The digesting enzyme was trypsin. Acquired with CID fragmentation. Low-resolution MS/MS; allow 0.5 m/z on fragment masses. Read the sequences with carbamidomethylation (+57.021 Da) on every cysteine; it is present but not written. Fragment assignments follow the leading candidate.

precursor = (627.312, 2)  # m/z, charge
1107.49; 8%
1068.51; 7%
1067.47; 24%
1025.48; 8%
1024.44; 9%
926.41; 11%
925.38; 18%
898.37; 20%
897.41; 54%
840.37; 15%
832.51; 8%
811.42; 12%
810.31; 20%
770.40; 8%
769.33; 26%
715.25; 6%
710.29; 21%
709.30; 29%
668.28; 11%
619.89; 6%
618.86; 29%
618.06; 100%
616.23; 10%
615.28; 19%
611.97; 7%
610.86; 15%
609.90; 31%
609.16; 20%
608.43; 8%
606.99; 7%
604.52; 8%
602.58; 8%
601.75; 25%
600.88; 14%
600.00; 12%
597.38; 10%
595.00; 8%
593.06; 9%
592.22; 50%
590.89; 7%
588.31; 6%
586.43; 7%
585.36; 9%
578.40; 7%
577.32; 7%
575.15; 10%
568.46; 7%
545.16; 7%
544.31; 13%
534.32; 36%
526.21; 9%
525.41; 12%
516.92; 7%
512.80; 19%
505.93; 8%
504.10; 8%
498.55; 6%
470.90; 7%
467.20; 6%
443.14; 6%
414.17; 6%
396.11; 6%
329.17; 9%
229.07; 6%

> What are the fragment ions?
y5 668.28
y6 +T 769.33
y7 +A 840.37
y8 +G 897.41
y9^2+ +L 505.93
y10 +G 1067.47
y10^2+ 534.32
b5 414.17
b11 1107.49
y2-NH3 229.07
y10-H2O^2+ 525.41
b5-H2O 396.11
b6-H2O 467.20
a4 329.17
precursor-H2O^2+ 618.06
y6 isotope 770.40
y8 isotope 898.37
y10 isotope 1068.51

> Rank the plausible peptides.
SVGLGATCDFVK
Confidence in the match: firm

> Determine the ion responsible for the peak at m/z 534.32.
The ion y10^2+ accounts for m/z 534.32: the last 10 residues (GLGATCDFVK), charge 2+.

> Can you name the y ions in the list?
y5, y6, y7, y8, y9 and y10.

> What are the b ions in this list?
b5 and b11.

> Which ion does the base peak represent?
m/z 618.06, ion precursor-H2O^2+, the whole peptide after loss of water.